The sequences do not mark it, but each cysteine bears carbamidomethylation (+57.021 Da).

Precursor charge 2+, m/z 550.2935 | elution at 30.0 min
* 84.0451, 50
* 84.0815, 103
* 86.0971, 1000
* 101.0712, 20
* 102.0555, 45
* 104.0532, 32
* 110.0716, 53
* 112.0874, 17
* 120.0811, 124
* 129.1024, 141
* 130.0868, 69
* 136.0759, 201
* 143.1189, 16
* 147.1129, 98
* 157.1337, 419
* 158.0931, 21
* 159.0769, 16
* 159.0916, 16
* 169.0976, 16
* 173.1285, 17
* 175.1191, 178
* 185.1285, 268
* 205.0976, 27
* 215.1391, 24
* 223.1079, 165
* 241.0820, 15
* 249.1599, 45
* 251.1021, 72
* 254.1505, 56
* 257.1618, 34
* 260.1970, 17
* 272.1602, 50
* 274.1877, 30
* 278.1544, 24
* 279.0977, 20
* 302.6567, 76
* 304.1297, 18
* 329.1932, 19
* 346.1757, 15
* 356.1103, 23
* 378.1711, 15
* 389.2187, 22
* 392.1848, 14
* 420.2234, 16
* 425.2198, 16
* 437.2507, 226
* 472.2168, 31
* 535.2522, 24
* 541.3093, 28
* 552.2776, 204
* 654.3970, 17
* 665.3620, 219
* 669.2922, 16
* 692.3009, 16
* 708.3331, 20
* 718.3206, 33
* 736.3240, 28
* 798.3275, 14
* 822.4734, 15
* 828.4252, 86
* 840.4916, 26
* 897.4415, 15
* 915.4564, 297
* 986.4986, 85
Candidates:
- LASYIDYVR: 99%
PTMs: none
Chemical formula: C51H78N12O15
Monoisotopic mass: 1098.5710 Da
Precursor mass error: +1.4 ppm
Explained intensity: 73%
Bonds covered: 8 of 8
Order not shown by the fragments: none
Peak assignments: 86.10 = imm(L/I) | 157.13 = a2 | 915.46 = y7 | 185.13 = b2 | 437.25 = y3 | 665.36 = y5 | 552.28 = y4 | 136.08 = imm(Y) | 175.12 = y1 | 223.11 = internal-SY-CO | 828.43 = y6 | 986.50 = y8 | 251.10 = internal-SY | 254.15 = b3-H2O | 272.16 = b3 | 257.16 = y2-NH3 | 274.19 = y2 | 535.25 = y4-NH3 | 158.09 = y1-NH3 | 279.10 = internal-DY | 112.09 = imm(R-NH3) | 159.08 = internal-AS | 420.22 = y3-NH3 | 897.44 = y7-H2O | 392.18 = internal-YID
Probably co-isolated: AERDYTIEEDFMK (3+), giving 147.11 = y1 | 278.15 = y2 | 425.22 = y3 | 472.22 = b4 | 669.29 = y5 | 736.32 = b6

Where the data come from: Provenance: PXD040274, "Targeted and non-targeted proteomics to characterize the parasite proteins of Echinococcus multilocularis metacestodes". The origin of the sample is Echinococcus multilocularis. Conditions of this sample: material: metacestode vesicle tissue; method: nanoLC C18, Q Exactive, data-dependent label-free. Proteolytic enzyme: trypsin. Fragment ions were generated by HCD.